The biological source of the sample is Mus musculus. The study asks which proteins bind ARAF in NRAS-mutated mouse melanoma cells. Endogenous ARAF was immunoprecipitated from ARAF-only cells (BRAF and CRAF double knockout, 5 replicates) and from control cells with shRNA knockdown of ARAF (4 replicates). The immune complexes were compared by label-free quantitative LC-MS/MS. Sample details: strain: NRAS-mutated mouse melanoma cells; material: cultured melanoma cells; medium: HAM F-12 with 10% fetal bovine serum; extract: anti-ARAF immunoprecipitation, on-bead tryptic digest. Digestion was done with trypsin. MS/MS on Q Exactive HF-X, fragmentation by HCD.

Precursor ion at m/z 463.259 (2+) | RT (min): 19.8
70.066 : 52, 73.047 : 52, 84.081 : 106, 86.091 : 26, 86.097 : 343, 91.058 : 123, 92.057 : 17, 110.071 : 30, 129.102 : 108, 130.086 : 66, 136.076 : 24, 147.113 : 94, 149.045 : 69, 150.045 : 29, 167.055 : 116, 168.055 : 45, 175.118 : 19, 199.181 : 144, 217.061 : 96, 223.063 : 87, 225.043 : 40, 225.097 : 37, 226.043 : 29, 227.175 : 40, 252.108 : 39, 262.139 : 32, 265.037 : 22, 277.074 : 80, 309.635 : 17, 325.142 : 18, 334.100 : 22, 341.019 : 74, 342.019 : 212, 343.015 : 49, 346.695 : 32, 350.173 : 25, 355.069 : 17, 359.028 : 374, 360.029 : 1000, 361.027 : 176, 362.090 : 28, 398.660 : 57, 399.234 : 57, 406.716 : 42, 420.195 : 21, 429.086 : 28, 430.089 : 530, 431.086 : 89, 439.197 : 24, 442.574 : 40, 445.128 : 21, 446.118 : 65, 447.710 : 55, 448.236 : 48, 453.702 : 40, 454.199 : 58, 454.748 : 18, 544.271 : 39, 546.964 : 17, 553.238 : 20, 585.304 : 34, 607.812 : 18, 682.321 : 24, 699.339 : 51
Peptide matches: {"ILNHSVDK": "99%"}
Chemical formula: C40H68N12O13
Monoisotopic mass: 924.5029 Da
Backbone bonds with an ion: 6 of 7
Protein: Chromodomain-helicase-DNA-binding protein 4 (Chd4, Q6PDQ2)
Species: Mus musculus
Measured neutral mass: 924.503 Da
Fragment assignments:
70.066 : 52 <none>, 73.047 : 52 <none>, 84.081 : 106 <immonium K-NH3>, 86.091 : 26 <none>, 86.097 : 343 <immonium L/I>, 91.058 : 123 <none>, 92.057 : 17 <none>, 110.071 : 30 <immonium H>, 129.102 : 108 <y1-H2O>, 130.086 : 66 <y1-NH3>, 136.076 : 24 <none>, 147.113 : 94 <y1>, 149.045 : 69 <none>, 150.045 : 29 <none>, 167.055 : 116 <none>, 168.055 : 45 <none>, 175.118 : 19 <none>, 199.181 : 144 <a2>, 217.061 : 96 <none>, 223.063 : 87 <none>, 225.043 : 40 <none>, 225.097 : 37 <none>, 226.043 : 29 <none>, 227.175 : 40 <b2>, 252.108 : 39 <none>, 262.139 : 32 <y2>, 265.037 : 22 <none>, 277.074 : 80 <none>, 309.635 : 17 <none>, 325.142 : 18 <none>, 334.100 : 22 <none>, 341.019 : 74 <none>, 342.019 : 212 <none>, 343.015 : 49 <none>, 346.695 : 32 <none>, 350.173 : 25 <y6 2+>, 355.069 : 17 <none>, 359.028 : 374 <none>, 360.029 : 1000 <none>, 361.027 : 176 <none>, 362.090 : 28 <none>, 398.660 : 57 <none>, 399.234 : 57 <none>, 406.716 : 42 <y7 2+>, 420.195 : 21 <none>, 429.086 : 28 <none>, 430.089 : 530 <none>, 431.086 : 89 <none>, 439.197 : 24 <none>, 442.574 : 40 <none>, 445.128 : 21 <none>, 446.118 : 65 <none>, 447.710 : 55 <none>, 448.236 : 48 <y4>, 453.702 : 40 <none>, 454.199 : 58 <none>, 454.748 : 18 <prec-NH3 2+>, 544.271 : 39 <none>, 546.964 : 17 <none>, 553.238 : 20 <none>, 585.304 : 34 <y5>, 607.812 : 18 <none>, 682.321 : 24 <y6-NH3>, 699.339 : 51 <y6>